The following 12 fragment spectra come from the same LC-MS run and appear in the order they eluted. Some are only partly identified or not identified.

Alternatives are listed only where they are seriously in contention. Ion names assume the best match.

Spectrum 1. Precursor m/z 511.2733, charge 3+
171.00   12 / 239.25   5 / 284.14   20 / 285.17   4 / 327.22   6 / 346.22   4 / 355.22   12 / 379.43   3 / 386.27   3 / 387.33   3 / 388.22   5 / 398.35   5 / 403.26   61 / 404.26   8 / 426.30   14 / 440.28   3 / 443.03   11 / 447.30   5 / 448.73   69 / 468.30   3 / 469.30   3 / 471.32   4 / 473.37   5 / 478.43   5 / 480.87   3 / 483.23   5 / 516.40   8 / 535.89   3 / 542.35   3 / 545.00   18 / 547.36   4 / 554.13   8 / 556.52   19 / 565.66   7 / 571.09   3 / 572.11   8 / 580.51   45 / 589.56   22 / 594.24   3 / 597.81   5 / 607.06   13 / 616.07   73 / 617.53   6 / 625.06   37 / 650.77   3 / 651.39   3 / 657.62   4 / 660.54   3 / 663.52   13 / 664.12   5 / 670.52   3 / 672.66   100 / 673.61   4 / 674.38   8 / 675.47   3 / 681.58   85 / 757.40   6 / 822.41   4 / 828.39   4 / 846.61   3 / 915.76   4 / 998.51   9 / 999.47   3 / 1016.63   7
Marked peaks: y2 (346.22); y3 (403.26); y4 (516.40); y6 (674.38); y7(2+) (388.22); y10(2+) (554.13); y11(2+) (589.56); y12(2+) (625.06); y13(2+) (681.58); b2 (171.00); b3 (284.14); b4 (355.22); b5 (426.30); b8 (757.40); b11 (1016.63); y3-NH3 (386.27); y10-H2O(2+) (545.00); y11-H2O(2+) (580.51); b11-H2O (998.51); b12-H2O(2+) (556.52); y3+i (404.26); y6+i (675.47); b11-H2O+i (999.47)
Likeliest peptide: GILAADESTGTIGK[+43.0058]R
Probability: 85%
Other contenders: none of these (confidence 15%)
PTMs: carbamylation on K14 | Cleavages seen: 9 of 14 | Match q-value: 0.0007

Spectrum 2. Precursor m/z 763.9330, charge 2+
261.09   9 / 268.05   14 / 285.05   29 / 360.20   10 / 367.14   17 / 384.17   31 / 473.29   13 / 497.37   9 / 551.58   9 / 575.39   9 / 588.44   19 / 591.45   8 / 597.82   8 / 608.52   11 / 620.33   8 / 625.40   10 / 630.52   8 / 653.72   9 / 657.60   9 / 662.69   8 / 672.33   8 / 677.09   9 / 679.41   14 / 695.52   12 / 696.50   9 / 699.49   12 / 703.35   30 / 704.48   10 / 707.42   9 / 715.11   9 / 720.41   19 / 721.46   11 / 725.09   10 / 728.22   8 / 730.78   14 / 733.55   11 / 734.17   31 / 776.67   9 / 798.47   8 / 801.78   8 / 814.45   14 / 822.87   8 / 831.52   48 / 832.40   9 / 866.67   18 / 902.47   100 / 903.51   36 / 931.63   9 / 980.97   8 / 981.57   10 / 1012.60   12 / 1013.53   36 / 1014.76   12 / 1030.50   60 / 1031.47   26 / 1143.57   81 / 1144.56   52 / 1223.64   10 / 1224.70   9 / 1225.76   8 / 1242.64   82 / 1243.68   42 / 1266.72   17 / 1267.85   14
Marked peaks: y2 (261.09); y3 (360.20); y4 (473.29); y5 (588.44); y6 (703.35); y7 (831.52); y8 (902.47); y9 (1030.50); y10 (1143.57); y11 (1242.64); y12(2+) (707.42); b2 (285.05); b3 (384.17); b4 (497.37); b5 (625.40); b11 (1266.72); b2-NH3 (268.05); b3-NH3 (367.14); b6-NH3 (679.41); y6+i (704.48); y7+i (832.40); y8+i (903.51); y9+i (1031.47); y10+i (1144.56); y11+i (1243.68); b11+i (1267.85)
Likeliest peptide: IK[+43.0058]VLQAQDDLVNK
Probability: 90%
PTMs: carbamylation on K2 | Cleavages seen: 11 of 12

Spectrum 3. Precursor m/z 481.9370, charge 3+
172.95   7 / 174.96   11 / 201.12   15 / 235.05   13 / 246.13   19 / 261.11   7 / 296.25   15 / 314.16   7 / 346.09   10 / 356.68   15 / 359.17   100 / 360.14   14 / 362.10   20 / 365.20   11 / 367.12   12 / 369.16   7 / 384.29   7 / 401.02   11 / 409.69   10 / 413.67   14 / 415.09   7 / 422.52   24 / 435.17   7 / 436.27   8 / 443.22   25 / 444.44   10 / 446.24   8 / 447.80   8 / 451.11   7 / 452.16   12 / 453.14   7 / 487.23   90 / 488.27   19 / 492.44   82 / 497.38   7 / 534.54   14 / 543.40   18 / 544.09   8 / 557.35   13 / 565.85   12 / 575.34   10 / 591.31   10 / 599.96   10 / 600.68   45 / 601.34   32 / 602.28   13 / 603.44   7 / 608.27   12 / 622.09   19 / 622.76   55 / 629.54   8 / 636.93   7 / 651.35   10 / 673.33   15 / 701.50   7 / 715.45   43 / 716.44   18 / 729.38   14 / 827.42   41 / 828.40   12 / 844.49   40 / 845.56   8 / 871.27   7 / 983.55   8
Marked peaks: y1 (174.96); y2 (246.13); y3 (359.17); y4 (487.23); y5 (600.68); y6 (715.45); y8 (983.55); y8(2+) (492.44); y9(2+) (565.85); y10(2+) (622.76); y11(2+) (673.33); b2 (201.12); b3 (314.16); b6 (729.38); b6(2+) (365.20); b7 (844.49); b9(2+) (543.40); b10(2+) (599.96); b7-H2O(2+) (413.67); b3-H2O or y7(3+) (296.25); b4-H2O or y11-H2O(3+) (443.22); y3+i (360.14); y4+i (488.27); y6+i (716.44); b7+i (845.56)
Likeliest peptide: VTIM[+15.9949]PK[+43.0058]DIQLAR
Probability: 90%
PTMs: oxidation on M4 and carbamylation on K6 | Cleavages seen: 10 of 11 | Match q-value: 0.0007

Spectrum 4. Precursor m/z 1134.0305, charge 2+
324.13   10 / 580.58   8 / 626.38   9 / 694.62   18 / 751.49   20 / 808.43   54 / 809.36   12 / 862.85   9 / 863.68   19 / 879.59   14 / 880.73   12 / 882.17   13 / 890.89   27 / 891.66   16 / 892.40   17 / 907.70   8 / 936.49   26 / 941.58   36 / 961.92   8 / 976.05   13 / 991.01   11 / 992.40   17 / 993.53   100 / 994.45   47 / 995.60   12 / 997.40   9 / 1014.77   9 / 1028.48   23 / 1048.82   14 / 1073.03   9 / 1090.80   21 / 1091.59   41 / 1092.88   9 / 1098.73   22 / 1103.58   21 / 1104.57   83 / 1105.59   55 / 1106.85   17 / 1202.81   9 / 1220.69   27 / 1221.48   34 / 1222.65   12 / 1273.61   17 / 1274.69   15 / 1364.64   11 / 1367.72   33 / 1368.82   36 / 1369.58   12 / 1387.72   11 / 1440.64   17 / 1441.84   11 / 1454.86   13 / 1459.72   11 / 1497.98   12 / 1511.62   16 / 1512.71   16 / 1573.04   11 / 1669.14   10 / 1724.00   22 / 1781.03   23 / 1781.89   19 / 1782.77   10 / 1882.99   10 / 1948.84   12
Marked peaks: y9 (751.49); y10 (808.43); y11 (879.59); y12 (936.49); y13 (993.53); y15 (1220.69); y16 (1367.72); y17 (1454.86); y20 (1724.00); y21 (1781.03); y22(2+) (941.58); y23(2+) (991.01); y24(2+) (1048.82); b13 (1273.61); b15 (1387.72); y14-H2O (1103.58); y14-NH3 (1104.57); y21-H2O(2+) (882.17); b11-H2O (1028.48); y10+i (809.36); y13+i (994.45); y14-NH3+i (1105.59); b13+i (1274.69); y21+i (1781.89)
Likeliest peptide: AVDVTGPDGSFVQGGAGGGGGGFGSR selected as M+1
Probability: 99%
PTMs: none | Cleavages seen: 13 of 25 | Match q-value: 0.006

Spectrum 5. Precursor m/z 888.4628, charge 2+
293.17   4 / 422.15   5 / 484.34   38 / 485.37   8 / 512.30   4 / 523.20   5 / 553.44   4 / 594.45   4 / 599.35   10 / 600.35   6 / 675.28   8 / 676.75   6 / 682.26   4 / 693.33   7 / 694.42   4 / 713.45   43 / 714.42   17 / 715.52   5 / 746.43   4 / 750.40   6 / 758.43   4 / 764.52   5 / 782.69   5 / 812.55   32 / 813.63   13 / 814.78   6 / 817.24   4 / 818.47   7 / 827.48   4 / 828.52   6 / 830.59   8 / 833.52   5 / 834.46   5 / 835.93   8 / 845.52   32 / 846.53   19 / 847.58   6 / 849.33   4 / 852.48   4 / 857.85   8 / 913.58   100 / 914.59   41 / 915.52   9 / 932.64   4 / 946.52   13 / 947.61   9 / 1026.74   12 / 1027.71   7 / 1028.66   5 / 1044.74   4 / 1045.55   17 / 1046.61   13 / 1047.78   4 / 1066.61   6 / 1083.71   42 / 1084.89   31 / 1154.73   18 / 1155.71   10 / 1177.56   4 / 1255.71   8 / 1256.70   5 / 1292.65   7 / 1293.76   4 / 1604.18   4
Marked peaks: y4 (484.34); y5 (599.35); y6 (713.45); y7 (812.55); y8 (913.58); y9 (1026.74); y10 (1083.71); y11 (1154.73); y12 (1255.71); b6 (693.33); b7 (750.40); b11 (1177.56); b12 (1292.65); y10-NH3 (1066.61); b6-H2O (675.28); b8-H2O (845.52); b9-H2O (946.52); b10-H2O (1045.55); a5 (594.45); y4+i (485.37); b6+i (694.42); y6+i (714.42); y7+i (813.63); b8-H2O+i (846.53); y8+i (914.59); b9-H2O+i (947.61); y9+i (1027.71); b10-H2O+i (1046.61); y10+i (1084.89); y11+i (1155.71); y12+i (1256.70); b12+i (1293.76)
Likeliest peptide: VYEETAGLTVNDPVLR
Probability: 99%
PTMs: none | Cleavages seen: 9 of 15

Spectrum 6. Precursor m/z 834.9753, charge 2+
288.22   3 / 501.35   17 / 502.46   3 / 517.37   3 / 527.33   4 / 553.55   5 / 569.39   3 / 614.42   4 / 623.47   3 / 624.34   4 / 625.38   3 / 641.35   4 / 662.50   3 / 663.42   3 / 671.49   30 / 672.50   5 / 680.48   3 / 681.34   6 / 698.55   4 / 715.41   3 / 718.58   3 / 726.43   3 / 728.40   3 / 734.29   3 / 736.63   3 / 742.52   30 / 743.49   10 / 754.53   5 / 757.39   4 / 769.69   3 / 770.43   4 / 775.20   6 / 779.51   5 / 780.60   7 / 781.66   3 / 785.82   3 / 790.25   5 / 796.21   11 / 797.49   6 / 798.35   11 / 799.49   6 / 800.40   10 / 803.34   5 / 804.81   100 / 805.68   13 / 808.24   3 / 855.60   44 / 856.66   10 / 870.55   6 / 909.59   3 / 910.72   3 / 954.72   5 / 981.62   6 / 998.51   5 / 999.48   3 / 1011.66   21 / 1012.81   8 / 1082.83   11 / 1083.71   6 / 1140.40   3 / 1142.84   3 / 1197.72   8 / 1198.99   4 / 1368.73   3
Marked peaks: y2 (288.22); y4 (501.35); y5 (614.42); y6 (671.49); y7 (742.52); y8 (855.60); y9 (954.72); y10 (1011.66); y11 (1082.83); y12 (1197.72); b7 (715.41); b10 (998.51); b5-H2O (569.39); b6-NH3 (641.35); b8-NH3 (797.49); b9-H2O (909.59); b10-NH3 (981.62); y4+i (502.46); y6+i (672.50); y7+i (743.49); y8+i (856.66); b10+i (999.48); y10+i (1012.81); y11+i (1083.71)
Likeliest peptide: QATK[+43.0058]DAGVIAGLNVLR
Probability: 40%
Other contenders: [+43.0058]-QATKDAGVIAGINVLR (confidence 35%); [+43.0058]-QATKDAGVIAGLNVLR (confidence 5%); [+43.0058]-QATKDAGVIAGLNVIR (confidence 5%)

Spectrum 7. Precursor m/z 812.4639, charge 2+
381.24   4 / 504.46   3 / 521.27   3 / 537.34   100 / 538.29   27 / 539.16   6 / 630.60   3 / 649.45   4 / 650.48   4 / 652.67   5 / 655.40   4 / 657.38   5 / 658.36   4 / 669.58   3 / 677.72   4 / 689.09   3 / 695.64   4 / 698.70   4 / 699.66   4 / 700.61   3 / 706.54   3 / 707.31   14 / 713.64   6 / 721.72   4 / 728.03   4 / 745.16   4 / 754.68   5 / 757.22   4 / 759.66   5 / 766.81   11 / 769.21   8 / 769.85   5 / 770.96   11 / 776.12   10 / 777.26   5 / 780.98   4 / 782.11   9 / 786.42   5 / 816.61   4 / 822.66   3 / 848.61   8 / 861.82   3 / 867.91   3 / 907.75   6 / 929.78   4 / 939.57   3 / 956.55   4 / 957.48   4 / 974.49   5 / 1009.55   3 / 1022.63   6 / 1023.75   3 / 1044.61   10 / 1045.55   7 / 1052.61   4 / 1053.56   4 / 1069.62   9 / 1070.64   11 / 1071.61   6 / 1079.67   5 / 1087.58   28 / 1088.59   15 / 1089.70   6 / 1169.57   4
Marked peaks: -
Likeliest peptide: no reliable match

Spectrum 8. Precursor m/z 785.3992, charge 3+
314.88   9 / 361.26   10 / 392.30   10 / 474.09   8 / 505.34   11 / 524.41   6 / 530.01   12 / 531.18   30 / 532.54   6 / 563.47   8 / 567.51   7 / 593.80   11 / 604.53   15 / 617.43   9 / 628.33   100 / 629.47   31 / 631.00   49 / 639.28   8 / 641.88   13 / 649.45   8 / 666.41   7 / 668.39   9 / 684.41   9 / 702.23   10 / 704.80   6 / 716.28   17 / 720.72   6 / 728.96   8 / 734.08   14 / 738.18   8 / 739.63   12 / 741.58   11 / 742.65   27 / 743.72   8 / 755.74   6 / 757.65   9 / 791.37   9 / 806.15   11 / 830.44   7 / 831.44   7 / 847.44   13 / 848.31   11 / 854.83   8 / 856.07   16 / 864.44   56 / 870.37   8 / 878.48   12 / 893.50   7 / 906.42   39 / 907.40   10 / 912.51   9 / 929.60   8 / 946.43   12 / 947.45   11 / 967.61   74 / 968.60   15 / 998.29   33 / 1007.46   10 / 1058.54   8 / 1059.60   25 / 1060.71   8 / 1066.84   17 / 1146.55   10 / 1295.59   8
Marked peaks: y3 (361.26); y5 (531.18); y6 (628.33); y6(2+) (314.88); y8 (906.42); y9 (1007.46); y13 (1295.59); y14(2+) (704.80); b7 (847.44); b8 (946.43); b9 (1059.60); b10 (1146.55); b12(2+) (631.00); b17(2+) (912.51); y13-H2O(2+) (639.28); b6-H2O (716.28); b7-NH3 (830.44); b11-NH3(2+) or b11-H2O(2+) (593.80); y6+i (629.47); y8+i (907.40); b9+i (1060.71)
Likeliest peptide: K[+43.0058]DLYGNIVLSGGSTMFPGIADR
Probability: 70%
Other contenders: [+43.0058]-KDLYGNIVLSGGSTMFPGIADR (confidence 15%)
These differ only in where the modification sits.

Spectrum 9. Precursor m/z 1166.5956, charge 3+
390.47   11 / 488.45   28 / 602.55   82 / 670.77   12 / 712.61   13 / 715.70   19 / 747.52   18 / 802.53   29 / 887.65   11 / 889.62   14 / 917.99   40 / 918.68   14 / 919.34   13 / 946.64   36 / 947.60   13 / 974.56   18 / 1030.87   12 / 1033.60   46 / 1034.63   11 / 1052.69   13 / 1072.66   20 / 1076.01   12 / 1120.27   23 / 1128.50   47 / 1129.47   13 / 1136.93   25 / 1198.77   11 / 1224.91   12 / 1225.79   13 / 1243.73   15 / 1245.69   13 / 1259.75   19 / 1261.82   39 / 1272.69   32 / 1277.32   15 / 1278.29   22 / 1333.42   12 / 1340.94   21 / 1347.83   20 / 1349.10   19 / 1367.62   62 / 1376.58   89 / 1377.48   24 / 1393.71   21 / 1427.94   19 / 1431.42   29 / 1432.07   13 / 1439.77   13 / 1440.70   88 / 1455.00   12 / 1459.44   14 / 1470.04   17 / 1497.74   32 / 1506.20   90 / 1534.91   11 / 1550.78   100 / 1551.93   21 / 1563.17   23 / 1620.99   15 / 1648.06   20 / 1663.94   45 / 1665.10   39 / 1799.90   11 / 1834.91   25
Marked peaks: y4 (488.45); y5 (602.55); y6 (715.70); y7 (802.53); y8 (889.62); y9 (946.64); y10 (1033.60); y12 (1261.82); y17 (1834.91); y17(2+) (917.99); y18(2+) (974.56); y21(2+) (1128.50); y26(2+) (1376.58); b7 (747.52); b10 (1072.66); b12 (1243.73); b13 (1340.94); b15 (1550.78); b16 (1663.94); b26(2+) (1349.10); b29(2+) (1506.20); b12-H2O (1225.79); y9+i (947.60); y10+i (1034.63); b15+i (1551.93); b16+i (1665.10)
Likeliest peptide: IFNGSGK[+43.0058]PIDNGPPILPEAYLDISGSSINPSER
Probability: 85%
Other contenders: none of these (confidence 15%)
PTMs: carbamylation on K7 | Cleavages seen: 14 of 32

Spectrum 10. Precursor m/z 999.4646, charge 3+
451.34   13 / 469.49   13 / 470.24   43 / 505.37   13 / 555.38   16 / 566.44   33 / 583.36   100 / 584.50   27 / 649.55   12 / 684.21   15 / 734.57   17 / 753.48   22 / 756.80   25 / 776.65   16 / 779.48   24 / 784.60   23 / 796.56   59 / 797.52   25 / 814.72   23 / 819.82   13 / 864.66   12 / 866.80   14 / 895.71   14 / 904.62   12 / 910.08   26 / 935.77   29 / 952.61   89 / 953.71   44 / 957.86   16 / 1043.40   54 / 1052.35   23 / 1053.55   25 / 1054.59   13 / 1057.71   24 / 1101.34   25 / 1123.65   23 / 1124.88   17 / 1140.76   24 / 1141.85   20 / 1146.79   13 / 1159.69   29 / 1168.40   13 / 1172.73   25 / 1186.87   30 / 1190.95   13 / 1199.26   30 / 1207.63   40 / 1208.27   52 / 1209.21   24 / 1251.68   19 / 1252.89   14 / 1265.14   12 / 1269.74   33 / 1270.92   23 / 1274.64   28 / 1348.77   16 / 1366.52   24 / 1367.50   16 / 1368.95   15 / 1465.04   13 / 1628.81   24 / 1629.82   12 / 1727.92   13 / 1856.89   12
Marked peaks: y5 (649.55); y6 (796.56); y7 (895.71); y8 (952.61); y9 (1053.55); y10 (1140.76); y11 (1269.74); y13(2+) (734.57); y22(2+) (1207.63); b4 (470.24); b5 (583.36); b10 (1123.65); b12 (1251.68); b13 (1366.52); b13(2+) (684.21); b15 (1628.81); b16 (1727.92); b17 (1856.89); b21(2+) (1101.34); y6-NH3 (779.48); b5-NH3 (566.44); b13-H2O (1348.77); a5 (555.38); b16(2+) or y15-H2O(2+) (864.66); b5+i (584.50); y6+i (797.52); y8+i (953.71); y9+i (1054.59); y10+i (1141.85); y11+i (1270.92); b13+i (1367.50); b15+i (1629.82)
Likeliest peptide: NPEEIPWGEAGADYVVESTGVFTDK[+43.0058]DK
Probability: 90%
PTMs: carbamylation on K25 | Cleavages seen: 14 of 26 | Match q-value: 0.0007

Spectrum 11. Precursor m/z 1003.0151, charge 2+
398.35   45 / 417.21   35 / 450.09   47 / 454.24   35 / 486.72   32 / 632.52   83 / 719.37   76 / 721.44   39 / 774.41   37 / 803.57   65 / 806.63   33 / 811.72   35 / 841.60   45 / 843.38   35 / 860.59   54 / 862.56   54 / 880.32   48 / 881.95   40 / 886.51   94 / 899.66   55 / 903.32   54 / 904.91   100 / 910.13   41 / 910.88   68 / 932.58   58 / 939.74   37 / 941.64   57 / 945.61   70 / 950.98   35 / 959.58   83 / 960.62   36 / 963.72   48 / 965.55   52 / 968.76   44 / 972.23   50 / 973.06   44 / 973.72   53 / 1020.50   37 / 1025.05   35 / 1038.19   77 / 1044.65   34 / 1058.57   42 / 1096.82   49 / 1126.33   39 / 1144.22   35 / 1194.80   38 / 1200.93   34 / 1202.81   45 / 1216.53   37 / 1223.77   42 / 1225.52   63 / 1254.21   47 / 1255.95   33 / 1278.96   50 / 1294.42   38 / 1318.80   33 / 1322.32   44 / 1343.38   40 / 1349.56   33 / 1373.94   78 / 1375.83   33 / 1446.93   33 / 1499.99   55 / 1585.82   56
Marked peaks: y6 (632.52); y7 (803.57); y8 (932.58); y10 (1194.80); y15(2+) (860.59); b8 (811.72); b11 (1202.81); b12 (1373.94)
Likeliest peptide: DVADALLLVYEK[+43.0058]PESSGR
Probability: 40%
Other contenders: none of these (confidence 60%)

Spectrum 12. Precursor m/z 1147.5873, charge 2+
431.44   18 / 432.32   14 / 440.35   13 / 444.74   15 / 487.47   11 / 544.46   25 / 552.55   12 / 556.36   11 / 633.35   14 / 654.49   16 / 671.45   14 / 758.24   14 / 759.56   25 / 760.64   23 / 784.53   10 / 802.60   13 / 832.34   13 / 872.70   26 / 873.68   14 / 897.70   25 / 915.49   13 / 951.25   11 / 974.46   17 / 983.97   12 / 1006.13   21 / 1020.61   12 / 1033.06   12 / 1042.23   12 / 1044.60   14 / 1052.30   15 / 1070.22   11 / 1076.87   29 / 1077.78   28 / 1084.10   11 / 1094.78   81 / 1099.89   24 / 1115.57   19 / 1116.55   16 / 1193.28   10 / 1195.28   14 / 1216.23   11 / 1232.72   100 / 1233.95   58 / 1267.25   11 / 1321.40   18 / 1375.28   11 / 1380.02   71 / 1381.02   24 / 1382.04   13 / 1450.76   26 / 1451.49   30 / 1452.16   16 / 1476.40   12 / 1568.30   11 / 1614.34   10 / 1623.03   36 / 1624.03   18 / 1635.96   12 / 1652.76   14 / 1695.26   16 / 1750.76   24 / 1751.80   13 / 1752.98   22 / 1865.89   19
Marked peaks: y4 (431.44); y7 (759.56); y8 (872.70); y10 (1076.87); y12 (1232.72); y13 (1380.02); y14 (1450.76); y16 (1623.03); y19 (1865.89); b10 (915.49); b10-H2O (897.70); b11-H2O (1044.60); y5 or b5 (544.46); b7-H2O or y6-H2O (654.49); y8+i (873.68); y13+i (1381.02); y16+i (1624.03)
Likeliest peptide: LVDTN[+0.9840]GAGDAFVGGFLSQLVQGK
Probability: 65%
Other contenders: none of these (confidence 35%)

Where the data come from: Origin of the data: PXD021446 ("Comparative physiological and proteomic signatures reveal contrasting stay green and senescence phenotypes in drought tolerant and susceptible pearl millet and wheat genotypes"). Species in the dataset: Triticum aestivum and [Pennisetum] glaucum subsp. monodii. Comparative physiological and proteomic study of drought stress responses in drought-tolerant and susceptible genotypes of pearl millet (843-22B, ICTP8203) and wheat (White Fife, TRI 5630). Roots, leaves and seeds were collected from well-watered control and drought-stressed plants with four biological replicates per condition to define stay-green and senescence proteome signatures. The peptides come from proteins digested with trypsin. Mass spectrometer LTQ Orbitrap Elite, fragmentation CID. MS2 resolution: low (0.5 m/z tolerance).